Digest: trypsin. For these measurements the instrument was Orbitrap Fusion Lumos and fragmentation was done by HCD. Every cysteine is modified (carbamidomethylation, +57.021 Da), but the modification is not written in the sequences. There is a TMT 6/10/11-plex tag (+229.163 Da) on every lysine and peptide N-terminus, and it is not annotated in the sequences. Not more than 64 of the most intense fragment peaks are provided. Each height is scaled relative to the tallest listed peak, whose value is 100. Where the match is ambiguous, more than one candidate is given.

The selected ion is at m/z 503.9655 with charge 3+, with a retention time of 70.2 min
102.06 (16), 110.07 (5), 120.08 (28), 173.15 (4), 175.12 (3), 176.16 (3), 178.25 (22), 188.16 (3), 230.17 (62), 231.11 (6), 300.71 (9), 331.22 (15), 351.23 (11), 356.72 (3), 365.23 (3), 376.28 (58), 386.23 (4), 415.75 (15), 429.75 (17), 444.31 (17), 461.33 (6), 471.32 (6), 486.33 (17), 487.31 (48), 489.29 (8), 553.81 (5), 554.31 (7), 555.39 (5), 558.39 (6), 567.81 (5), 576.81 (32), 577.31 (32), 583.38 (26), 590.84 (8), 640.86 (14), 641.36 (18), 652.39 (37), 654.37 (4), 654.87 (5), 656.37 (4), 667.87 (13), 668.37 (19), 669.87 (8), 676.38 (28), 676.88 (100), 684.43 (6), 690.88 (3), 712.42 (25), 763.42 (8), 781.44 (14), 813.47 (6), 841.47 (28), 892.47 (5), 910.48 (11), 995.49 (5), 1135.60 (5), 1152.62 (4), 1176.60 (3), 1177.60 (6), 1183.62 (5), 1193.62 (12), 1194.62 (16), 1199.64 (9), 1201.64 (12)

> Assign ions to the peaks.
376.28: y1 +K
652.39: y3 +FE
781.44: y4 +E
910.48: y5 +E
331.22: b1 +T
444.31: b2 +L
300.71: b3(2+) +R
365.23: b4(2+) +E
429.75: b5(2+) +E
567.81: b7(2+) +FE
487.31: y2-H2O
763.42: y4-H2O
892.47: y5-H2O
583.38: b3-NH3
712.42: b4-NH3
356.72: b4-NH3(2+)
841.47: b5-NH3
102.06: immonium E
120.08: immonium F
230.17: whole tag

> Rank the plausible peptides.
TLREEFEK (0.99)

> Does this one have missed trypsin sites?
Missed sites: 1, after R3.

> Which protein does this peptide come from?
Adenosylhomocysteinase (ahcY, B8G010), residues 42 to 49.

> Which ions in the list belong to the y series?
y1, y3, y4 and y5.